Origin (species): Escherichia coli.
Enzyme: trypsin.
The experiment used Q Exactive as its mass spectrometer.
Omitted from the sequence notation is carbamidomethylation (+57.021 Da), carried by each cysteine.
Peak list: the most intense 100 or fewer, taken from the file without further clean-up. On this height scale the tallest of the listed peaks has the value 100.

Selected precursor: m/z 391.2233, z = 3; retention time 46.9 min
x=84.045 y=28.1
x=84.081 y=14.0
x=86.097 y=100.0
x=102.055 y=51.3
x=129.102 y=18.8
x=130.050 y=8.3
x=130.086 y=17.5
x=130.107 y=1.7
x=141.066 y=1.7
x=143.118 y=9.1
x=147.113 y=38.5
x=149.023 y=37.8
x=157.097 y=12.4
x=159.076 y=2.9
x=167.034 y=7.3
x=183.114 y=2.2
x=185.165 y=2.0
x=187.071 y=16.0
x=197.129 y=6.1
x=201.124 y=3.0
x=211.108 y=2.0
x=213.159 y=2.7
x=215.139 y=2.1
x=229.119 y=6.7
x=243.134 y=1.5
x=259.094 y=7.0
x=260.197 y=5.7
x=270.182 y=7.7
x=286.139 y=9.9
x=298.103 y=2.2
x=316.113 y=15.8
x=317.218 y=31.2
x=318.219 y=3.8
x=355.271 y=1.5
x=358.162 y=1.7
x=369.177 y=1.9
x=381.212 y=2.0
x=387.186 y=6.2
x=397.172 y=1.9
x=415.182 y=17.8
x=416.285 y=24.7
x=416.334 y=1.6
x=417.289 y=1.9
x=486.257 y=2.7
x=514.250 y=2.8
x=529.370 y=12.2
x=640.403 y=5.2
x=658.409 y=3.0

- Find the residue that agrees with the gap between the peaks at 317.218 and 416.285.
  The separation is 99.067, consistent with valine (V) at residue mass 99.068.

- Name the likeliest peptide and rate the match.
  VGEEVEIVGIK (confidence 99%)

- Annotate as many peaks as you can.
  86.10 is imm. L/I | 102.06 is imm. E | 147.11 is y1 | 317.22 is y3 | 84.05 is imm. E-H2O | 416.29 is y4 | 129.10 is a2 | 415.18 is b4 | 130.09 is y1-NH3 | 187.07 is GE internal | 316.11 is GEE internal | 84.08 is imm. K-NH3 | 157.10 is b2 | 529.37 is y5 | 286.14 is b3 | 270.18 is IVG internal | 259.09 is EE internal | 229.12 is EV internal | 387.19 is a4 | 260.20 is y2 | 640.40 is y6-H2O | 318.22 is y3 13C | 658.41 is y6 | 201.12 is EV-CO internal | 159.08 is GE-CO internal | 514.25 is b5 | 486.26 is a5 | 213.16 is IV internal | 298.10 is GEE-H2O internal | 215.14 is EI-CO internal | 211.11 is EV-H2O internal | 185.17 is IV-CO internal | 417.29 is y4 13C | 397.17 is b4-H2O | 130.11 is a2 13C | 358.16 is EEV internal | 243.13 is EI internal